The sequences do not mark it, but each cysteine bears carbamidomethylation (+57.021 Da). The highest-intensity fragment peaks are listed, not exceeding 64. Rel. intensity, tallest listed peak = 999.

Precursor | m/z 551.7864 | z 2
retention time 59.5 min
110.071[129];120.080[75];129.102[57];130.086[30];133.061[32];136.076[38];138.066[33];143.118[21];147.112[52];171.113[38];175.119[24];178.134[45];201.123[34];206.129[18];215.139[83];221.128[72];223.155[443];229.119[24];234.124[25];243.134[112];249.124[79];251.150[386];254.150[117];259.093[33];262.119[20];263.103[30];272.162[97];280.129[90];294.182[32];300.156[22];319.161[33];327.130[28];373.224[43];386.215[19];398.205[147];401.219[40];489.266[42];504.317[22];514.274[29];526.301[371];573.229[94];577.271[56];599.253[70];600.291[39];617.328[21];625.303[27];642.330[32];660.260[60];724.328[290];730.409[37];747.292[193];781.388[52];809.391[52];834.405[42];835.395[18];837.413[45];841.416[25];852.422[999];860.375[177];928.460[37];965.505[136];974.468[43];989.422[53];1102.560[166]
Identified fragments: 147.112 y1 | 294.182 y2 | 504.317 y4 | 852.422 y7 | 965.505 y8 | 251.150 b2 | 599.253 b5 | 809.391 b7 | 129.102 y1-H2O | 130.086 y1-NH3 | 834.405 y7-H2O | 835.395 y7-NH3 | 223.155 a2 | 1102.560 precursor | 110.071 H immonium | 120.080 F immonium
Interpretation: HLPNDPLFK and a sodium ion in place of a proton (+21.982 Da), position not fixed by the fragments
ID confidence: 90%
Next best: n/a
Neutral mass: 1101.558 Da

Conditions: Sample conditions: organism: Cuerna striata; material: spermatostyles (pooled from several males); extract: SDS-PAGE gel slice, in-gel tryptic digest; fraction: gel slice 4. The sample was digested using trypsin. The mass spectrometer was Orbitrap Fusion Lumos.